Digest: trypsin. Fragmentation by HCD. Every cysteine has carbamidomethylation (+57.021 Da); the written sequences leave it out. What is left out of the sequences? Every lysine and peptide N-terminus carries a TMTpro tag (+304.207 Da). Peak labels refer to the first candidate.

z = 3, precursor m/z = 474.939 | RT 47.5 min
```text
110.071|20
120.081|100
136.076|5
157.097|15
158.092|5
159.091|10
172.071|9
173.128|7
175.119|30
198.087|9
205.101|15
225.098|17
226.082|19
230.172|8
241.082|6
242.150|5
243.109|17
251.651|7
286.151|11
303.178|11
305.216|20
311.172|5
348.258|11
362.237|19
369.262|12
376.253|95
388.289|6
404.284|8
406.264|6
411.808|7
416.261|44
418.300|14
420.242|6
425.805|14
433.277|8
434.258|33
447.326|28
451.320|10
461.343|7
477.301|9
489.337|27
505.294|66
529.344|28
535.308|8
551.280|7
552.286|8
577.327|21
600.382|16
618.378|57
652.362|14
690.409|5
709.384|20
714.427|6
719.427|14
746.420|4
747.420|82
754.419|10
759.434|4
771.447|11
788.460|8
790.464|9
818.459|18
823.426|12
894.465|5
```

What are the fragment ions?
m/z 175.119: y1 +R
m/z 303.178: y2 +Q
m/z 416.261: y3 +L
m/z 529.344: y4 +L
m/z 600.382: y5 +A
m/z 714.427: y6 +N
m/z 771.447: y7 +G
m/z 434.258: b1 +E
m/z 505.294: b2 +A
m/z 652.362: b3 +F
m/z 709.384: b4 +G
m/z 823.426: b5 +N
m/z 894.465: b6 +A
m/z 158.092: y1-NH3
m/z 286.151: y2-NH3
m/z 754.419: y7-NH3
m/z 406.264: a1
m/z 477.301: a2
m/z 243.109: int(GNA)
m/z 120.081: imm F
m/z 305.216: tag ion

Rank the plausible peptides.
1. EAFGNALLQR	very strong, 99%

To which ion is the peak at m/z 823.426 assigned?
The ion observed at m/z 823.426 is b5. It represents the first 5 residues (EAFGN), charge 1+.

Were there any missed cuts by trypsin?
None.

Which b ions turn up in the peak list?
b1, b2, b3, b4, b5 and b6.